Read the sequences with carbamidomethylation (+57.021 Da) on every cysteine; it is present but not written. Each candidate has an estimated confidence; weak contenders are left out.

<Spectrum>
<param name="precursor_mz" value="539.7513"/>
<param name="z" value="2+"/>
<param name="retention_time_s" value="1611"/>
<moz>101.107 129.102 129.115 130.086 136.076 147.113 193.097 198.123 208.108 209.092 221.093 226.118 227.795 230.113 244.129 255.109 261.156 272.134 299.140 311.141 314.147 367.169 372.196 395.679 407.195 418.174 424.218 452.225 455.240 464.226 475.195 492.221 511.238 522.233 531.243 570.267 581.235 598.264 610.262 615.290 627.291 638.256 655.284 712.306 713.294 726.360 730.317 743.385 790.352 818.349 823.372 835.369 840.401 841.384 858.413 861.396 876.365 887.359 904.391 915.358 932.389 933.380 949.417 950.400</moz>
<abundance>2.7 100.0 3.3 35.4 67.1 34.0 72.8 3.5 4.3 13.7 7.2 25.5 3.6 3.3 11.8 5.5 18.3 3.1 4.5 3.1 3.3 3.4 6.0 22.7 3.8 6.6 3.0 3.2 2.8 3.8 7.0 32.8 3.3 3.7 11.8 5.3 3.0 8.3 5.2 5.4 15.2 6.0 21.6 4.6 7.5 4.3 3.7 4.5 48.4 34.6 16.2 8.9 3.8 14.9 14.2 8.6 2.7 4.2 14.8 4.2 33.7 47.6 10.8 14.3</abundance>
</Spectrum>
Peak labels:
| m/z | ion |
|---|---|
| 147.113 | y1 |
| 261.156 | y2 |
| 424.218 | y3 |
| 743.385 | y5 |
| 372.196 | y5^2 |
| 858.413 | y6 |
| 511.238 | y7^2 |
| 221.093 | b2 |
| 492.221 | b4 |
| 655.284 | b5 |
| 818.349 | b6 |
| 932.389 | b7 |
| 129.102 | y1-H2O |
| 130.086 | y1-NH3 |
| 244.129 | y2-NH3 |
| 407.195 | y3-NH3 |
| 726.360 | y5-NH3 |
| 840.401 | y6-H2O |
| 841.384 | y6-NH3 |
| 475.195 | b4-NH3 |
| 638.256 | b5-NH3 |
| 915.358 | b7-NH3 |
| 193.097 | a2 |
| 464.226 | a4 |
| 627.291 | a5 |
| 790.352 | a6 |
| 904.391 | a7 |
| 531.243 | precursor-NH3^2 |
| 272.134 | internal-DR |
| 598.264 | internal-YDRY |
| 101.107 | imm K |
| 129.115 | imm R |
| 136.076 | imm Y |
Best match: GYDRYYNK
Conf.: very high, 99%
Competing matches: n/a
Modifications: none; Chemical formula: C49H67N13O15; Monoisotopic mass: 1077.4880 Da; Cleavages seen: 7 of 7; Observed mass: 1077.488 Da; Residues whose order the peaks leave open: none

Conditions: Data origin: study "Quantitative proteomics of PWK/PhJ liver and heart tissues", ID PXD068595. The sample analysed here came from Mus musculus. Study of the PWK/PhJ mouse as a model of diet-induced steatohepatitis with cardiac dysfunction. Male and female mice housed at thermoneutral or room temperature were fed chow or Western diet, and liver and heart tissues were profiled by label-free proteomics. Recorded for this sample: strain: PWK/PhJ; material: heart. Proteolytic enzyme: trypsin. Run on Orbitrap Exploris 480, fragmented with HCD.